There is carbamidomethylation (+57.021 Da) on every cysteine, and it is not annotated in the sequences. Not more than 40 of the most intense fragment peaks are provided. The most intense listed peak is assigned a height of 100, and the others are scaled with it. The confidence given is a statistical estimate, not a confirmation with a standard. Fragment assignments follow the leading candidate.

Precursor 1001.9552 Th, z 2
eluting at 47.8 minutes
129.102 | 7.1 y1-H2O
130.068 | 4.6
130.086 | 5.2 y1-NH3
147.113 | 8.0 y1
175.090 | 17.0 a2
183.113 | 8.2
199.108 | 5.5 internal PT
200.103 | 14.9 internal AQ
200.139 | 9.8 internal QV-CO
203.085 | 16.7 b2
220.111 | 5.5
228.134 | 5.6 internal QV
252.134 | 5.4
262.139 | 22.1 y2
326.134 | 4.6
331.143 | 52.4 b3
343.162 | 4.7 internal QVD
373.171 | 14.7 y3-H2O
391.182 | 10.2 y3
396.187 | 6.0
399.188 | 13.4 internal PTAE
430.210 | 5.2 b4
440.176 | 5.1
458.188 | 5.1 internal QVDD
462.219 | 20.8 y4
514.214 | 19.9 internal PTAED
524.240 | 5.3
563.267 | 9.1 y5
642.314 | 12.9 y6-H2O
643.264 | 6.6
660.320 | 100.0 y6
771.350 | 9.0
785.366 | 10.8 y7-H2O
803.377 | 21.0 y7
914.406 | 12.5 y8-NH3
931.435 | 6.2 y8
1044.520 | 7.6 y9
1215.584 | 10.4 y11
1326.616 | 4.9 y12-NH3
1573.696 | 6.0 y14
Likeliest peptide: MAQVDDQGNLQE[Methyl]PTAEDK (confidence 0.90)
Elemental formula: C81H131N23O34S | Error: +0.4 ppm | Cleavages seen: 13 of 17 | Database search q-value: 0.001 | Protein match: Flagellar filament outer layer protein (flaA, Q73M00) | Taxon: Treponema denticola | Stretches of unproven order: M1-A2, D5-Q7, G8-N9

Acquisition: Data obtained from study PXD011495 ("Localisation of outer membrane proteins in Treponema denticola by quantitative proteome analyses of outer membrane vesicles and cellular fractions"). The biological source of the sample is Treponema denticola ATCC 35405. Label-free proteomics of Treponema denticola outer membrane vesicles and cellular fractions to localise outer membrane proteins and lipoproteins. Whole cell samples are compared with other fractions across replicates. The sample: strain: ATCC 35405. Digestion of the proteins employed trypsin. Data acquired on Q Exactive.